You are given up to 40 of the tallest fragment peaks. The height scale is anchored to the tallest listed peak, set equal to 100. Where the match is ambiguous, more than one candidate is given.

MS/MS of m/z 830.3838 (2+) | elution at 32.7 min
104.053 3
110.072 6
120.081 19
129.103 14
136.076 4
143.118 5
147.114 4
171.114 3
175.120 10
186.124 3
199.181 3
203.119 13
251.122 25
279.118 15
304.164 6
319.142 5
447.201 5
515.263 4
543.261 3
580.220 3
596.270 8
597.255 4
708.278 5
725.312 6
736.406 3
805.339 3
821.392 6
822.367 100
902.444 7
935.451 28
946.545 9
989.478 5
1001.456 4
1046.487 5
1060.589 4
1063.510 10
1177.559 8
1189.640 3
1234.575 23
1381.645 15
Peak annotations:
y(1): 175.12
y(2): 304.16
y(4): 596.27
y(6): 822.37
y(8): 1063.51
y(9): 1177.56
y(10): 1234.58
y(11): 1381.65
b(2): 279.12
b(5): 597.26
b(6): 725.31
b(8): 935.45
y(6)-17: 805.34
b(5)-17: 580.22
b(6)-17: 708.28
b(9)-18: 1046.49
a(2): 251.12
internal-FGN: 319.14
internal-FGNQ: 447.20
imm M: 104.05
imm F: 120.08
imm Y: 136.08
Plausible peptides:
1. FMFGNQLPEYEER (prob. 99%)
Chemical formula: C75H106N18O23S
Theoretical neutral mass: 1658.7399 Da
Error: +7.9 ppm
Bond coverage: 10 of 12
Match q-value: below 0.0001
Source protein: Mce/MlaD domain-containing protein (DVU_0610, Q72EG8)
Observed mass: 1658.753 Da
Residues the ladder does not order: F1-M2, Y10-E11

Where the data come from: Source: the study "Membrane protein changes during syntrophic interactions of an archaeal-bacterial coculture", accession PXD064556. Species listed for the study: Nitratidesulfovibrio vulgaris str. Hildenborough and Methanococcus maripaludis S2. Recorded for this sample: material: whole cells; medium: CCMA medium, anaerobic, 37 °C; time: stationary phase. Peptides were generated by digestion with trypsin. Mass spectrometer: Orbitrap Exploris 480. Fragmentation method: HCD.